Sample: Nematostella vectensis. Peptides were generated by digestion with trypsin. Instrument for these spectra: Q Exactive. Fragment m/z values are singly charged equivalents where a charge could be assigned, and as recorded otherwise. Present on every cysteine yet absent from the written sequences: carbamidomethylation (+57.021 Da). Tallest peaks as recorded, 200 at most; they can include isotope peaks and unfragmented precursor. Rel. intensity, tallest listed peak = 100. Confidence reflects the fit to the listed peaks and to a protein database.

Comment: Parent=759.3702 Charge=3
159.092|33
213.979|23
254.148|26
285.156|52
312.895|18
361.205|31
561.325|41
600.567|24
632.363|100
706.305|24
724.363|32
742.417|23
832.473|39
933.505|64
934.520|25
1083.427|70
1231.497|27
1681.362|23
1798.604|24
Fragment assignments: y3 (361.205); y5 (561.325); y6 (632.363); b7 (706.305); y8 (832.473); b10 (1083.427)
Interpretation: APYTDSAFDDFLTSLATVVDK, probability 90%
Modifications: none; Molecular formula: C103H154N22O36; Theoretical neutral mass: 2275.0896 Da; Mass error: -0.4 ppm; Share of listed intensity explained: 44%; Residues whose order the peaks leave open: A1-A7, F8-D10, F11-T13, S14-L15, T17-V18, V19-K21